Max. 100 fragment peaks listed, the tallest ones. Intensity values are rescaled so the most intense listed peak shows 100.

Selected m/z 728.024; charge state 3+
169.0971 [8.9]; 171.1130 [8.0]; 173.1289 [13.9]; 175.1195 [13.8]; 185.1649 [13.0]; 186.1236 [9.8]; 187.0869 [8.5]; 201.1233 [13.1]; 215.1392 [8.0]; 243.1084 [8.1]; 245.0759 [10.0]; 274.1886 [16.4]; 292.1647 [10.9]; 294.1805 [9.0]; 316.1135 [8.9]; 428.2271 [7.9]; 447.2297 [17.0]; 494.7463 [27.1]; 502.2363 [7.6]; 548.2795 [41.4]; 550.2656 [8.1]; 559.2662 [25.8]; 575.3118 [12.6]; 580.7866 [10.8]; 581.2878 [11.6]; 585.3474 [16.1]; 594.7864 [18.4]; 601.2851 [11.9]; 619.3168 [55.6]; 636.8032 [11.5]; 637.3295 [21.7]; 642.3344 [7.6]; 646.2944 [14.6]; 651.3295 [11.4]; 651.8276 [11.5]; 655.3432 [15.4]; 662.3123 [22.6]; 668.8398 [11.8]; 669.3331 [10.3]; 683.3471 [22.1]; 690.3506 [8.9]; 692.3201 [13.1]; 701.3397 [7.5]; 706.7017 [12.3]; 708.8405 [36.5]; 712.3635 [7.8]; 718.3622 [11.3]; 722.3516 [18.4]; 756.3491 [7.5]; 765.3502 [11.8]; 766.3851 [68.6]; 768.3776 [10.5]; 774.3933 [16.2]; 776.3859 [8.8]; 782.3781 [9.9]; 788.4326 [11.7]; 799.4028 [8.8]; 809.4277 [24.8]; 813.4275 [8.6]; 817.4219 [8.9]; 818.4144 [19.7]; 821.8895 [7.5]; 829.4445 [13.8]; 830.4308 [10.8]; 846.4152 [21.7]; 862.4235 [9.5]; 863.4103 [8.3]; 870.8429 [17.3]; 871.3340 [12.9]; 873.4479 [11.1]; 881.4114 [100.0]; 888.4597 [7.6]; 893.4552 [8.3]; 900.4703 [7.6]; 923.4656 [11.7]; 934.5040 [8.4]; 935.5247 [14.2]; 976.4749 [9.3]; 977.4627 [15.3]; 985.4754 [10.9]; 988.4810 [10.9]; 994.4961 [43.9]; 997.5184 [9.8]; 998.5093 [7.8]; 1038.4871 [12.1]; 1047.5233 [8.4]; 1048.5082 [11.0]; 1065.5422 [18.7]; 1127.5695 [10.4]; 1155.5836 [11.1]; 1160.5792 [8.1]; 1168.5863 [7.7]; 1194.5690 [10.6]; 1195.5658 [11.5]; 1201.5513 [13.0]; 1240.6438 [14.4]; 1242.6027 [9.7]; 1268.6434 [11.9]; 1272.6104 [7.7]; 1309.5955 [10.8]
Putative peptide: SRWESKVDEALDFATSQGR
How sure: 0.99
Modified residues: none; Formula: C93H144N28O33; Calculated mass: 2181.0451 Da; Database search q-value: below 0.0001; Taxon: Nasonia vitripennis; Observed mass: 2181.050 Da; Residues the ladder does not order: S1-E4, S16-G18
Annotation:
175.1195 y1
245.0759 int. DE
316.1135 int. DEA
428.2271 b7-H2O++
447.2297 y4
494.7463 b8++
548.2795 y5
550.2656 b9-H2O++
559.2662 b4
594.7864 b10++
619.3168 y6
646.2944 b5
651.3295 b11++
651.8276 b11++ M+1
708.8405 b12++
722.3516 precursor-NH3+++
766.3851 y7
774.3933 b6
782.3781 b13++
863.4103 y8-H2O
873.4479 b7
881.4114 y8
976.4749 y9-H2O
977.4627 y9-NH3
988.4810 b8
994.4961 y9
1047.5233 y10-H2O
1048.5082 y10-NH3
1065.5422 y10
1194.5690 y11
1195.5658 y11 M+1
1309.5955 y12

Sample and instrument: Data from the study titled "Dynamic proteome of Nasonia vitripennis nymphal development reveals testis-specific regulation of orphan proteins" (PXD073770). The sample was obtained from Nasonia vitripennis. The protease used was trypsin. Instrument | Q Exactive HF.